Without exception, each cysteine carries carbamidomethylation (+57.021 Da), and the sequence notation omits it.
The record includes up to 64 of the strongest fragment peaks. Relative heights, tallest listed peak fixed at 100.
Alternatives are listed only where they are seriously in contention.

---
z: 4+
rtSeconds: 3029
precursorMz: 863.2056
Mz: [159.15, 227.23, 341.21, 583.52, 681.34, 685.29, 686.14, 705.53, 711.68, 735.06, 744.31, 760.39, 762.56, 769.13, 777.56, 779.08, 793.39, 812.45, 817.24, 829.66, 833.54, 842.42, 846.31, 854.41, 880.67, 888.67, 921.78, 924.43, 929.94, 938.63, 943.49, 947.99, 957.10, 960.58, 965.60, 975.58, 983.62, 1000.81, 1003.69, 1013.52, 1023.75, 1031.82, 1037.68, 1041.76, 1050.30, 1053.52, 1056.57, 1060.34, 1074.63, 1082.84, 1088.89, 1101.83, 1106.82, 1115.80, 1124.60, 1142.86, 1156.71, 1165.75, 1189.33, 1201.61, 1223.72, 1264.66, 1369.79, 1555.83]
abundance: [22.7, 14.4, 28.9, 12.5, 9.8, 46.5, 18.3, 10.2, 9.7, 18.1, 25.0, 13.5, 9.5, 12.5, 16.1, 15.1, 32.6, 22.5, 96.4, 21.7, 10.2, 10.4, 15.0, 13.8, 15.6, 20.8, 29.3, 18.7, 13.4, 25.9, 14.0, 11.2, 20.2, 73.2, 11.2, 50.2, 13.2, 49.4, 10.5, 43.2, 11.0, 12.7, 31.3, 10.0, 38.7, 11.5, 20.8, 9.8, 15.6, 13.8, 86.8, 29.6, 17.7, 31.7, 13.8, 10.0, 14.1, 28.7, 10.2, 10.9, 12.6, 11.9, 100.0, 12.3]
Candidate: SVPENPENGADKLVSANATSVPAIKPTGPQYAVK
ID confidence: very high, 99%
Elemental formula: C151H245N41O51
Theoretical neutral mass: 3448.7838 Da
Matched intensity: 48%
Bonds covered: 16 of 33
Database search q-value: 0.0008
From protein: PDZ and LIM domain protein 5 isoform X1 (PDLIM5, A0ABM5GK33)
Location: 629-662
Neutral mass: 3448.793 Da
Annotated peaks:
y_6	705.53
y_7	762.56
y_9	960.58
y_11	1201.61
y_13	1369.79
y_13^2+	685.29
y_14^2+	735.06
y_15	1555.83
y_18^2+	921.78
y_19^2+	957.10
y_20^2+	1000.81
y_21^2+	1050.30
y_22^2+	1106.82
y_29^3+	975.58
y_30^3+	1013.52
y_31^3+	1056.57
b_9	924.43
y_9-NH3	943.49
b_18-H2O^2+	888.67
a_2 or y_3^2+	159.15
y_10 or y_32^3+	1088.89

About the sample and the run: The sample was prepared from Pogona vitticeps. Enzyme used for proteolysis: trypsin. Measured on Orbitrap Fusion Lumos. The fragment scans are low resolution (about ±0.5 m/z).